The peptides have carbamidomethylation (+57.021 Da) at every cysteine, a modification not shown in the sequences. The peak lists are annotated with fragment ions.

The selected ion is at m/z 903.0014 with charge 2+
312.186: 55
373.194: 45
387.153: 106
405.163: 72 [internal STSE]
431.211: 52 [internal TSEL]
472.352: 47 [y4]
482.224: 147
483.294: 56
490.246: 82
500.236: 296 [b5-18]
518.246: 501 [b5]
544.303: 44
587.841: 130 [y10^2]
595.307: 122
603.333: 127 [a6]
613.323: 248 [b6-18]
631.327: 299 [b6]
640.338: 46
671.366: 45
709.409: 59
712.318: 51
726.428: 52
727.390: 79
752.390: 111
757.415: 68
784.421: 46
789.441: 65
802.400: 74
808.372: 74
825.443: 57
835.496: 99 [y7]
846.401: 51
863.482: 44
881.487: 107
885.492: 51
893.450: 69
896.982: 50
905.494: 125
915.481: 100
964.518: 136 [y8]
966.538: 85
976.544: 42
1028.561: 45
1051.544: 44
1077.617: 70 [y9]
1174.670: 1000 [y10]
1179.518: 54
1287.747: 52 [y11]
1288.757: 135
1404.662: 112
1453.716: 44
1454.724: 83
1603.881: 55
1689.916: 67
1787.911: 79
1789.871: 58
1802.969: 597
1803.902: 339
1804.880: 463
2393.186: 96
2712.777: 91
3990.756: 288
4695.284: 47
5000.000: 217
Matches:
1) ISTSELPIEFTDVIIK	fairly high
Mods: none; Formula: C83H137N17O27; Explained intensity: 38%; Backbone bonds with an ion: 6 of 15; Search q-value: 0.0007; From protein: Mediator of RNA polymerase II transcription subunit 14 (XAT740_LOCUS7901, A0A813ZG33); Neutral mass: 1803.988 Da

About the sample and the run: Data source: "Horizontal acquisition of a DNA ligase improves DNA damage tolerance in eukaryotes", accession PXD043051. Organism: Adineta vaga. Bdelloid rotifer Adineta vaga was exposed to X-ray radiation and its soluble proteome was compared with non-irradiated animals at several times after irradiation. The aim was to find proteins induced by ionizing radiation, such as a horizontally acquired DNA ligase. Recorded for this sample: material: whole animal soluble protein extract. Peptides were generated by digestion with trypsin. Acquisition was done on timsTOF Pro.